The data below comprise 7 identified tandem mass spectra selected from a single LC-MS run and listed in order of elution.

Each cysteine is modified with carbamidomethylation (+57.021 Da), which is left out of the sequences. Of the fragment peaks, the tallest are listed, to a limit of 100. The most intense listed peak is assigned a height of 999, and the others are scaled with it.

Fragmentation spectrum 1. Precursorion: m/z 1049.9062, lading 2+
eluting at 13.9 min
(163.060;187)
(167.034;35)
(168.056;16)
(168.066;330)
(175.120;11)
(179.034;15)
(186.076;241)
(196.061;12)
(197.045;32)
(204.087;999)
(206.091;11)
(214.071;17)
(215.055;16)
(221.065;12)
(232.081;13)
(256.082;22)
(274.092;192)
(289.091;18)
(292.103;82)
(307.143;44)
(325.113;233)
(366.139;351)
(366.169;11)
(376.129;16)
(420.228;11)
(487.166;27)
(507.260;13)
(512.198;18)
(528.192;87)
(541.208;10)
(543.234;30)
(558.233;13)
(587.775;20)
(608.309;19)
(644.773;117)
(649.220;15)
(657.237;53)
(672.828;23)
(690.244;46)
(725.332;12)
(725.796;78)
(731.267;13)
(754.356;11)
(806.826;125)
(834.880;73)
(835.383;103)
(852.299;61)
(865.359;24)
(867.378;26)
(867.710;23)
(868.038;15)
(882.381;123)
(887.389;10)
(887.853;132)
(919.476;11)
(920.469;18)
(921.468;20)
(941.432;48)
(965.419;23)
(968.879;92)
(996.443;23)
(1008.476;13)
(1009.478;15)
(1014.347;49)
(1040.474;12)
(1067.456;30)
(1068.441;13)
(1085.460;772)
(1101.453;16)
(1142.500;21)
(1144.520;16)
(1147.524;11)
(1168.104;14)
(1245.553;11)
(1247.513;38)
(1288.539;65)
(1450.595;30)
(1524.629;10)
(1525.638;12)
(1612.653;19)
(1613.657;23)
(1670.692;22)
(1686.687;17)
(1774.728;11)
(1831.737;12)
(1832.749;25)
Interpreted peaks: y2 = 307.143, y3 = 420.228, y4 = 507.260, y5 = 608.309, b3 = 376.129, b5-H2O = 558.233, HexNAc-2H2O = 168.066, HexNAc-H2O = 186.076, HexNAc = 204.087, HexHexNAc = 366.139, Hex2HexNAc = 528.192, Y1 2+ = 543.234, Y2 2+ = 644.773, Y3 2+ = 725.796, Y4 2+ = 806.826, Y0 = 882.381, Y5 2+ = 887.853, Y1 = 1085.460, Y2 = 1288.539, Y3 = 1450.595, Y4 = 1612.653, Y4 isotope = 1613.657
First choice: CNTSLCK, glycosylated (about 1216 Da of glycan, composition uncertain) (confidence 90%)

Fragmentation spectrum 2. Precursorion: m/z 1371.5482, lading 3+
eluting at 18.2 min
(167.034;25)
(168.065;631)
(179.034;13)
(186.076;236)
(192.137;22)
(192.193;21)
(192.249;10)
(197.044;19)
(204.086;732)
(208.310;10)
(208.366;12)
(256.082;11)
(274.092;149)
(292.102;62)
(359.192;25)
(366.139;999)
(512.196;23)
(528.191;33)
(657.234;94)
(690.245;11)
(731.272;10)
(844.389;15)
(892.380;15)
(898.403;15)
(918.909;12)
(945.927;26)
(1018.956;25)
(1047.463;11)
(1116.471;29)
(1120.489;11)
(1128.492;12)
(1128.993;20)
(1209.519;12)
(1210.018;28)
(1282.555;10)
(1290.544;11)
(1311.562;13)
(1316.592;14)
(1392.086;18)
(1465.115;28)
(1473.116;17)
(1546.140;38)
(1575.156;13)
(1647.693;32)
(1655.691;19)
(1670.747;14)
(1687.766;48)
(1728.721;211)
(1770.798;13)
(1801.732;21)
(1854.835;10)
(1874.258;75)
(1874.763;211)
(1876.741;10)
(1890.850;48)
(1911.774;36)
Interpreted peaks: y3 = 359.192, y8 = 892.380, y10 = 1116.471, y12 = 1316.592, b13-H2O = 1311.562, HexNAc-2H2O = 168.065, HexNAc-H2O = 186.076, HexNAc = 204.086, NeuAc-H2O = 274.092, NeuAc = 292.102, HexHexNAc = 366.139, HexHexNAcFuc = 512.196, Hex2HexNAc = 528.191, HexHexNAcNeuAc = 657.234, Y0 2+ = 844.389, Y1 2+ = 945.927, Y1+Fuc 2+ = 1018.956, Y2 2+ = 1047.463, Y2+Fuc 2+ = 1120.489, Y3 2+ = 1128.492, Y4 2+ = 1209.519, Y5 2+ = 1290.544, Y0 = 1687.766, Y1 = 1890.850, Y3 2+ isotope = 1128.993, Y4 2+ isotope = 1210.018
First choice: NASVSISHNSCTAPDK, carrying an N-glycan of composition HexNAc5Hex6Fuc1NeuAc1 (+2424.867 Da) at an undetermined site (confidence 90%)

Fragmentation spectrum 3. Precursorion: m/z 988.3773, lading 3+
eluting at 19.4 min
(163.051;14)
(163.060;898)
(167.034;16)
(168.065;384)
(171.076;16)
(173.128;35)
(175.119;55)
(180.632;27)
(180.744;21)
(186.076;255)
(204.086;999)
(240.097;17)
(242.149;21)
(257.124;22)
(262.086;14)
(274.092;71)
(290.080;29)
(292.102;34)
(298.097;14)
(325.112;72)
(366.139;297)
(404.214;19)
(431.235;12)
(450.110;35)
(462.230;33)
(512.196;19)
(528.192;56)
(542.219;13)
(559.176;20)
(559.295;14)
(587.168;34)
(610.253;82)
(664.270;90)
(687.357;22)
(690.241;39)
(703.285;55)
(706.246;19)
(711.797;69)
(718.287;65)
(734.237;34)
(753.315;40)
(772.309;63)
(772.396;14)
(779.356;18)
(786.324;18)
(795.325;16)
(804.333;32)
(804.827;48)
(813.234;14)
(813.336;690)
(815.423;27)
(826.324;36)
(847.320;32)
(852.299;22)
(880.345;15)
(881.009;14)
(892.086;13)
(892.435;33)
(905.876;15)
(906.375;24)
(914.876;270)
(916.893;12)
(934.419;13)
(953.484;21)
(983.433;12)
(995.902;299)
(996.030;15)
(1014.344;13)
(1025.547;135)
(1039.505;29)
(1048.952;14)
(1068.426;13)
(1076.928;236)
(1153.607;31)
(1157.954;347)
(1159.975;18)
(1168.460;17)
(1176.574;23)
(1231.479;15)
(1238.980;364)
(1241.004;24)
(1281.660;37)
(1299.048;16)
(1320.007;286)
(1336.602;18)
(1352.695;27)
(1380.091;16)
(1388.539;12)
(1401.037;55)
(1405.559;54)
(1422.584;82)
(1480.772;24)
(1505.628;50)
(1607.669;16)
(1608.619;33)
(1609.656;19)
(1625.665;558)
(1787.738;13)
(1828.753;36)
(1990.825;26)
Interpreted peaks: y1 = 175.119, y4 = 462.230, b2 = 290.080, b3 = 450.110, b4 = 587.168, b5 = 734.237, b6 = 847.320, a2 = 262.086, a4 = 559.176, a5 = 706.246, HexNAc-2H2O = 168.065, HexNAc-H2O = 186.076, HexNAc = 204.086, HexHexNAc = 366.139, Hex2HexNAc = 528.192, Y2 3+ = 610.253, Y3 3+ = 664.270, Y0 2+ = 711.797, Y4 3+ = 718.287, Y5 3+ = 772.309, Y1 2+ = 813.336, Y2 2+ = 914.876, Y3 2+ = 995.902, Y4 2+ = 1076.928, Y5 2+ = 1157.954, Y0 = 1422.584, Y1 = 1625.665, Y2 = 1828.753, int(CH) = 298.097
First choice: CECHFLNGTER, glycosylated (about 1541 Da of glycan, composition uncertain) (confidence 90%)

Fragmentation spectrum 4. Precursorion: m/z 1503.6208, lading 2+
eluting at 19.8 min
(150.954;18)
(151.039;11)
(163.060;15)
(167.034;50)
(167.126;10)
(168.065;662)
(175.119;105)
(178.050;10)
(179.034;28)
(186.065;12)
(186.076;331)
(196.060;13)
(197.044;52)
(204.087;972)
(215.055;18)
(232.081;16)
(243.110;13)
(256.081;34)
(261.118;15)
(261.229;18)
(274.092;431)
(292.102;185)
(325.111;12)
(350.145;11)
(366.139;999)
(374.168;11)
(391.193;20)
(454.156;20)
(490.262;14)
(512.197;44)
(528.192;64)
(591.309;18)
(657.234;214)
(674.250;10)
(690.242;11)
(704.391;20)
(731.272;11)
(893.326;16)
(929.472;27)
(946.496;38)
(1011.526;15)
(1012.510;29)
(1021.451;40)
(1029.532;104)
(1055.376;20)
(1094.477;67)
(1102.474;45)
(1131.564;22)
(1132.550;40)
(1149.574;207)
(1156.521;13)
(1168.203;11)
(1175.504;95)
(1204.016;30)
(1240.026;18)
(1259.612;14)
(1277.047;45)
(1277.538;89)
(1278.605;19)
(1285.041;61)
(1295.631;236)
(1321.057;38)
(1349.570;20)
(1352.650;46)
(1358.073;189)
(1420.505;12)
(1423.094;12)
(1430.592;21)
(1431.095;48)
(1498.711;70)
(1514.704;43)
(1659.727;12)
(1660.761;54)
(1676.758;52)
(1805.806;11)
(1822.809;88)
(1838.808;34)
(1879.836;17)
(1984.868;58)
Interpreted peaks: y1 = 175.119, y3 = 391.193, y4 = 490.262, y5 = 591.309, y6 = 704.391, b2 = 243.110, y3-NH3 = 374.168, HexNAc-2H2O = 168.065, HexNAc-H2O = 186.076, HexNAc = 204.087, NeuAc-H2O = 274.092, NeuAc = 292.102, HexHexNAc = 366.139, HexHexNAcFuc = 512.197, Hex2HexNAc = 528.192, HexHexNAcNeuAc = 657.234, Y0 = 946.496, Y1 = 1149.574, Y1+Fuc = 1295.631, Y2 = 1352.650, Y2+Fuc = 1498.711, Y3 = 1514.704, Y4 = 1676.758, Y5 = 1838.808
First choice: QN[+2059.7349]LTVTDR (confidence 90%)

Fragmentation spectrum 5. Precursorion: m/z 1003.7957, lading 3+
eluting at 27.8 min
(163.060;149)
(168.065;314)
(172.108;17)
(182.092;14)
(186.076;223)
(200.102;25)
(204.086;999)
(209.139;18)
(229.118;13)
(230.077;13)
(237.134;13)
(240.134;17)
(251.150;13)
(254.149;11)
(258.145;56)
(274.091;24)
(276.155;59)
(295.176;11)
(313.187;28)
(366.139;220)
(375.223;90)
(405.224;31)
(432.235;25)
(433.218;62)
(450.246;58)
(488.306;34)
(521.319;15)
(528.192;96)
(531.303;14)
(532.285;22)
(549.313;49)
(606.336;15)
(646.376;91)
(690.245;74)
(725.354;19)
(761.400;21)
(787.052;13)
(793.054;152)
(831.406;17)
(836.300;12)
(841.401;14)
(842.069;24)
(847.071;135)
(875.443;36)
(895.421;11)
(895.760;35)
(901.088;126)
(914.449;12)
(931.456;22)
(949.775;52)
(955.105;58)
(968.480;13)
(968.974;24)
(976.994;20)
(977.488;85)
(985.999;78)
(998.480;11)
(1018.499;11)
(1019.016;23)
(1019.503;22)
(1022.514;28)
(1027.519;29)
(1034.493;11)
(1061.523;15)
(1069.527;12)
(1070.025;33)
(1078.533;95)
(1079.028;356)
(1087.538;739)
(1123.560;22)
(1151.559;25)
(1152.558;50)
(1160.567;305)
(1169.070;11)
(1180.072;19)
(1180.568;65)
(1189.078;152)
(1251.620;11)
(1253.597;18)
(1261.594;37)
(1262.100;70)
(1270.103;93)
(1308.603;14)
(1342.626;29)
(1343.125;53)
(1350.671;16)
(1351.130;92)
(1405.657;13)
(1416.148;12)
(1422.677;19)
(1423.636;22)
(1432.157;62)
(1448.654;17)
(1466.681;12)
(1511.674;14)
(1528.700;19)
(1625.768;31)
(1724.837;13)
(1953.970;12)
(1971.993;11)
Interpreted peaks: y2 = 276.155, y3 = 375.223, y4 = 488.306, y6 = 646.376, y7 = 761.400, y8 = 875.443, y9 = 1022.514, y10 = 1123.560, y11 = 1251.620, y13 = 1422.677, b2 = 200.102, b3 = 313.187, b4 = 450.246, b5 = 549.313, b6 = 606.336, y2-H2O = 258.145, y13-NH3 = 1405.657, b2-H2O = 182.092, b4-H2O = 432.235, b4-NH3 = 433.218, b5-H2O = 531.303, b5-NH3 = 532.285, b8-NH3 = 831.406, b10-H2O = 1078.533, b12-NH3 = 1308.603, a2 = 172.108, a5 = 521.319, HexNAc-2H2O = 168.065, HexNAc-H2O = 186.076, HexNAc = 204.086, HexHexNAc = 366.139, Hex2HexNAc = 528.192, Y1 3+ = 725.354, Y2 3+ = 793.054, Y3 3+ = 847.071, Y4 3+ = 901.088, Y5 3+ = 955.105, Y0 2+ = 985.999, Y1 2+ = 1087.538, Y1+Fuc 2+ = 1160.567, Y2 2+ = 1189.078, Y2+Fuc 2+ = 1262.100, Y3 2+ = 1270.103, Y4 2+ = 1351.130, Y5 2+ = 1432.157, int(HV-CO) = 209.139, int(VE) = 229.118, int(ND) = 230.077, int(HV) = 237.134, int(IH) = 251.150
First choice: QAIHVGN[+1038.3751]QTFNDGTIVEK (confidence 90%)

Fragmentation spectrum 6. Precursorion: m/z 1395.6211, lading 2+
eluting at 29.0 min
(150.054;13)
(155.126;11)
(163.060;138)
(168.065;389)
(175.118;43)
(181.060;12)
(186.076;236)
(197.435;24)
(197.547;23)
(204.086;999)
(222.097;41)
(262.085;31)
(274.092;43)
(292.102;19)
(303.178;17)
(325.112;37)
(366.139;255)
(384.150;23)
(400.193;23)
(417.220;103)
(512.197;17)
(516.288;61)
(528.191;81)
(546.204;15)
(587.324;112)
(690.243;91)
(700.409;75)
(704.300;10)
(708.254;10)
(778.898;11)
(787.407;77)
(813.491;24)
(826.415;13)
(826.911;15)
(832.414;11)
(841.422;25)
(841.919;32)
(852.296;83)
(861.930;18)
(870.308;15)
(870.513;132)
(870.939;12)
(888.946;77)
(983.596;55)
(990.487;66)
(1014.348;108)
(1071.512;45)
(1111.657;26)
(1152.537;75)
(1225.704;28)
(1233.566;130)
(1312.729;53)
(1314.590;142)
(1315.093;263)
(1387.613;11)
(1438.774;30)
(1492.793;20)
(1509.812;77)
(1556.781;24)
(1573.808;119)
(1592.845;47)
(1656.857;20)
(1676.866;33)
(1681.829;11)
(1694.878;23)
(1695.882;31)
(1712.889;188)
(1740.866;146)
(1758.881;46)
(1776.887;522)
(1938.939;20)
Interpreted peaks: y1 = 175.118, y2 = 303.178, y3 = 417.220, y4 = 516.288, y5 = 587.324, y6 = 700.409, y7 = 813.491, y8 = 870.513, y9 = 983.596, y10 = 1111.657, y11 = 1225.704, y12 = 1312.729, b2 = 262.085, b6 = 704.300, y3-NH3 = 400.193, HexNAc-2H2O = 168.065, HexNAc-H2O = 186.076, HexNAc = 204.086, HexHexNAc = 366.139, Hex2HexNAc = 528.191, Y0 2+ = 787.407, Y1 2+ = 888.946, Y2 2+ = 990.487, Y3 2+ = 1071.512, Y4 2+ = 1152.537, Y5 2+ = 1233.566, Y0 = 1573.808, Y1 = 1776.887
First choice: NM[+15.9949]SNQLGLLAVNQR plus an N-glycan near 1216 Da; its composition is open (confidence 90%)

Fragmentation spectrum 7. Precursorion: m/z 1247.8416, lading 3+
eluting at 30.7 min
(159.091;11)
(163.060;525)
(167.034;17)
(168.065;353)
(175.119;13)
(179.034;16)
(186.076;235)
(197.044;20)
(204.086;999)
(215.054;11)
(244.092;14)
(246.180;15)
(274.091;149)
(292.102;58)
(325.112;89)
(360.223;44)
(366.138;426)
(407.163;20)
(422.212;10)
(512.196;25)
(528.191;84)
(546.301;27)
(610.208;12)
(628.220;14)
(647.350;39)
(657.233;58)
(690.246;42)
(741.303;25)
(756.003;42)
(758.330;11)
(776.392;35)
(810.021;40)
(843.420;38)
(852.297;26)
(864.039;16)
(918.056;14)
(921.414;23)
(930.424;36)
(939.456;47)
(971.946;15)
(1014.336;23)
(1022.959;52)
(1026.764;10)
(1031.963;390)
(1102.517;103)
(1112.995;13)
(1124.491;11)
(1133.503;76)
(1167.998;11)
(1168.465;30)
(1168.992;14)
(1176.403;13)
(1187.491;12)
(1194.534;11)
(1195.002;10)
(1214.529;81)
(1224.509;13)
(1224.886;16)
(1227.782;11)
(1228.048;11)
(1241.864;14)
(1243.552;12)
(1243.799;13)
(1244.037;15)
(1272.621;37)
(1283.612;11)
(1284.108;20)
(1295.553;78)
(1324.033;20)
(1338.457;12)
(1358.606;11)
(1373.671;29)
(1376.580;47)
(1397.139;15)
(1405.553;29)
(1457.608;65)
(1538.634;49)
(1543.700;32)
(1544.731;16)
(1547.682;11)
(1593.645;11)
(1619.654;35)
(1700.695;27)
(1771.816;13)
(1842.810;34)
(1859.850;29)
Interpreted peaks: y2 = 246.180, y3 = 360.223, y4 = 546.301, y5 = 647.350, y6 = 776.392, y7 = 939.456, y8 = 1102.517, y10 = 1272.621, y11 = 1373.671, b2 = 244.092, b7 = 758.330, b6-NH3 = 628.220, b7-NH3 = 741.303, HexNAc-2H2O = 168.065, HexNAc-H2O = 186.076, HexNAc = 204.086, NeuAc-H2O = 274.091, NeuAc = 292.102, HexHexNAc = 366.138, HexHexNAcFuc = 512.196, Hex2HexNAc = 528.191, HexHexNAcNeuAc = 657.233, Y2 3+ = 756.003, Y3 3+ = 810.021, Y4 3+ = 864.039, Y5 3+ = 918.056, Y0 2+ = 930.424, Y1 2+ = 1031.963, Y2 2+ = 1133.503, Y3 2+ = 1214.529, Y4 2+ = 1295.553, Y5 2+ = 1376.580, Y0 = 1859.850, imm(W) = 159.091
First choice: QDNETGIYYETWNVK carrying about 1882 Da of N-glycan of unsettled composition (confidence 90%)

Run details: Peptides were produced with trypsin as the protease. The technique used to fragment the peptides was HCD.